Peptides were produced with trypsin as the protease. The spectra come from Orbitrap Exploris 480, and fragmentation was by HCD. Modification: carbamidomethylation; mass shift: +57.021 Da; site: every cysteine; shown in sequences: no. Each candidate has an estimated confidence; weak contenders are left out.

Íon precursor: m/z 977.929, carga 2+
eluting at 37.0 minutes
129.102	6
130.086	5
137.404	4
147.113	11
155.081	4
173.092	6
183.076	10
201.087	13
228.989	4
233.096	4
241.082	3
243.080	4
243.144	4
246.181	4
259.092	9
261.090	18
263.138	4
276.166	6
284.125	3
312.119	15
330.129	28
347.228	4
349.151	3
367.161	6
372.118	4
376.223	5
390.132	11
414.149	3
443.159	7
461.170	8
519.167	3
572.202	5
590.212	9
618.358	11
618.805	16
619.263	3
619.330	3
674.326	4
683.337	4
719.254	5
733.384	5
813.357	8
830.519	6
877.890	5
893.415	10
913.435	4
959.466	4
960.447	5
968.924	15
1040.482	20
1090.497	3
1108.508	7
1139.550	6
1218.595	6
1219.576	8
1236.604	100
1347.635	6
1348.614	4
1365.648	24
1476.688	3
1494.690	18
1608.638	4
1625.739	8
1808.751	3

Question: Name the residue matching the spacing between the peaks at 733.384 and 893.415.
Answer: The gap amounts to 160.031; the matching residue is cysteine (C) with carbamidomethylation at residue mass 160.031.

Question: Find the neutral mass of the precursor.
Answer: M = (m/z − 1.00728) × 2 = 1953.843 Da.

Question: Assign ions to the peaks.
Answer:
y1: 147.113
y2: 246.181
y3: 347.228
y5: 618.358
y6: 733.384
y7: 893.415
y8: 1040.482
y9: 1139.550
y10: 1236.604
y10++: 618.805
y11: 1365.648
y12: 1494.690
y13: 1625.739
y14++: 877.890
b2: 201.087
b3: 330.129
b4: 461.170
b5: 590.212
b6: 719.254
b13: 1608.638
b15: 1808.751
y1-H2O: 129.102
y1-NH3: 130.086
y10-H2O: 1218.595
y10-NH3: 1219.576
y11-H2O: 1347.635
y11-NH3: 1348.614
y11-H2O++: 674.326
y12-H2O: 1476.688
b2-H2O: 183.076
b3-H2O: 312.119
b4-H2O: 443.159
b5-H2O: 572.202
a2: 173.092
precursor-H2O++: 968.924
int(EM-CO): 233.096
int(EE-H2O): 241.082
int(EM-H2O): 243.080
int(EE): 259.092
int(EM): 261.090
int(EME): 390.132

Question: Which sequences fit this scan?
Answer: EAEMEEPVFCDRDTVK
Chance of being right: 99%
Close rivals: n/a

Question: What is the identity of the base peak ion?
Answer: That peak, m/z 1236.604, is y10: the last 10 residues (PVFCDRDTVK), charge 1+.

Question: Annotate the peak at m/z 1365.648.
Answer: The ion at m/z 1365.648 is y11, corresponding to the last 11 residues (EPVFCDRDTVK), charge 1+.

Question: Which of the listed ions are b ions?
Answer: b2, b3, b4, b5, b6, b13 and b15.

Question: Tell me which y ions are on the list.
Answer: y1, y2, y3, y5, y6, y7, y8, y9, y10, y11, y12, y13 and y14.